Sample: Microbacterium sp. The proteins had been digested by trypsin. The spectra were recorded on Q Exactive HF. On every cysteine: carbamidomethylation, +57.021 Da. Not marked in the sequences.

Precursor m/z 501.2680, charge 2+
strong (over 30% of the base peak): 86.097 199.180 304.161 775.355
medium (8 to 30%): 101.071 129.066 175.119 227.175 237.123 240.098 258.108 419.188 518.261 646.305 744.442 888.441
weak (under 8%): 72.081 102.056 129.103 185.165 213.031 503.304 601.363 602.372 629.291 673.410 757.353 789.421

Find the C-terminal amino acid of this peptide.
R, that is, arginine.

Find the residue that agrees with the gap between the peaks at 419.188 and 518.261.
The step is 99.073; valine (V) has residue mass 99.068 and matches it.

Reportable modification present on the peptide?
Nope.

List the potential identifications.
LLEQVDER [0.99]

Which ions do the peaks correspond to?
{"175.119": "y1", "304.161": "y2", "419.188": "y3", "518.261": "y4", "775.355": "y6", "888.441": "y7", "227.175": "b2", "629.291": "y5-NH3", "757.353": "y6-H2O", "199.180": "a2", "240.098": "internal EQ-H2O", "258.108": "internal EQ", "72.081": "immonium V", "86.097": "immonium L/I", "101.071": "immonium Q", "102.056": "immonium E"}

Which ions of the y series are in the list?
y1, y2, y3, y4, y6 and y7.

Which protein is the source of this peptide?
Tyrosine-protein phosphatase (PWF71_10345, A0AAJ5SJW3, Microbacterium maritypicum), residues 200 to 207; number of other genes with the same peptide: 2.

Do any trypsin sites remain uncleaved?
Zero missed sites.